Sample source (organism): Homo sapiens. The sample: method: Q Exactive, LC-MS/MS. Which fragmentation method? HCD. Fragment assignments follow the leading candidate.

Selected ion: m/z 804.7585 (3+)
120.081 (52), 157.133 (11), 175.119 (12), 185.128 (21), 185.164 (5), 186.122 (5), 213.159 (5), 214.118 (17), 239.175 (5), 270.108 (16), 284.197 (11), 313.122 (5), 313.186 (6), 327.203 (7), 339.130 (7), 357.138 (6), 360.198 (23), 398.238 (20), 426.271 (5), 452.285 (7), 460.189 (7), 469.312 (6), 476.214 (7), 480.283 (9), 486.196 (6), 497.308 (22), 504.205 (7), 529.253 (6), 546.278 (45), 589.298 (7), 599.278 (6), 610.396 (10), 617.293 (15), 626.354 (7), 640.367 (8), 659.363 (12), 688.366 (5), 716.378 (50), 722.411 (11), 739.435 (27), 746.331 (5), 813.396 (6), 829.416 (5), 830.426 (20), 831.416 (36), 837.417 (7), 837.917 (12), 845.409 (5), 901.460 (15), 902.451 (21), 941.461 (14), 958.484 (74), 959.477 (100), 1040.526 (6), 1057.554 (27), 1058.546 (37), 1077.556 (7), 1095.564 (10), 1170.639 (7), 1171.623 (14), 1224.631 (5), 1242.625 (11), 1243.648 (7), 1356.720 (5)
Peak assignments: imm(F) (120.081) | a(2)+ (157.133) | y(1)+ (175.119) | b(2)+ (185.128) | internal LV-CO (185.164) | internal VN-CO (186.122) | internal LV (213.159) | internal VN (214.118) | internal PGD (270.108) | b(3)+ (284.197) | internal VNV (313.186) | internal LVN (327.203) | internal PGDS (357.138) | y(3)+ (360.198) | b(4)+ (398.238) | internal LVNV (426.271) | a(5)+ (469.312) | b(5)-NH3+ (480.283) | b(5)+ (497.308) | internal PGDSF (504.205) | y(4)-NH3+ (529.253) | y(4)+ (546.278) | b(6)+ (610.396) | internal PGDSFL (617.293) | y(5)+ (659.363) | y(6)+ (716.378) | b(7)-NH3+ (722.411) | b(7)+ (739.435) | y(7)-NH3+ (813.396) | y(7)+ (830.426) | y(16)++ (837.417) | y(16)++ isotope (837.917) | y(8)+ (901.460) | y(9)-NH3+ (941.461) | y(9)+ (958.484) | y(10)-NH3+ (1040.526) | y(10)+ (1057.554) | b(11)-H2O+ (1077.556) | b(11)+ (1095.564) | y(11)+ (1170.639) | b(12)-H2O+ (1224.631) | b(12)+ (1242.625)
Matches:
1) ALVNVLEPGDSFLVGANGIWGQR (99%)
Mods: none; Error: -2.5 ppm; Backbone bonds with an ion: 17 of 22; Protein: Alanine--glyoxylate aminotransferase (AGXT, P21549); Observed mass: 2411.254 Da; Order not shown by the fragments: A1-L2, P8-S11, G21-Q22